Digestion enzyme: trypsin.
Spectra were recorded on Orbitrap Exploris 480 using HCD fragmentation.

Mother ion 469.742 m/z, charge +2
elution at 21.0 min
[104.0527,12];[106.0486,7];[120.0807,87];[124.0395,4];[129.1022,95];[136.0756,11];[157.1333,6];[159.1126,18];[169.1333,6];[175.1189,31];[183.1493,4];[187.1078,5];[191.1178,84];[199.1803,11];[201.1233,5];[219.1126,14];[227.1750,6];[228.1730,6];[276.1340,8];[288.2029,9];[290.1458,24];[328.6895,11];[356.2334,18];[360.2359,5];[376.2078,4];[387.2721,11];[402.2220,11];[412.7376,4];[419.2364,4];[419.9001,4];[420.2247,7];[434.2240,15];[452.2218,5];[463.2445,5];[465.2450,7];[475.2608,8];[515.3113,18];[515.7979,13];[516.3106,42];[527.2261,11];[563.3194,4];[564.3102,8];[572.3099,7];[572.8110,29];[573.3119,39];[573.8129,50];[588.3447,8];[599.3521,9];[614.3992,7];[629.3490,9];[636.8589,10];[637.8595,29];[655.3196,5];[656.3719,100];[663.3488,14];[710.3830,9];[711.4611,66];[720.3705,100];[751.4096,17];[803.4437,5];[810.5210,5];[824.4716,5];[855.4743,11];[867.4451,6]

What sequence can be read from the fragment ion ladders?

At charge 2+, a precursor m/z of 469.742 gives a neutral mass of 937.469 Da.

From a start of water plus a proton (19.018), the y ions read from the C-terminal end:
y1 175.1189: +156.1011 = R
y2 288.2029: +113.0840 = L/I
y3 387.2721: +99.0692 = V
y4 516.3106: +129.0385 = E
y5 663.3488: +147.0382 = M(+15.99)
y6 720.3705: +57.0217 = G
y7 867.4451: +147.0746 = F
Remaining mass between the last y ion and MH+: 71.03 = A

b ions, from the N-terminus, starting at a proton (1.007):
b2 219.1126: +218.1053 = perhaps A + F (order unknown)
b3 276.1340: +57.0214 = G

Assigned peptide AFGM[Oxidation]EVLR, theoretical mass 937.469 Da. These steps cannot tell L from I.

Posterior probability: 99%
Peak labels:
175.12 y1+
288.20 y2+
387.27 y3+
516.31 y4+
663.35 y5+
720.37 y6+
867.45 y7+
434.22 y7++
219.11 b2+
276.13 b3+
599.35 y5-CH4SO+
656.37 y6-CH4SO+
803.44 y7-CH4SO+
402.22 y7-CH4SO++
191.12 a2+
104.05 imm M
120.08 imm F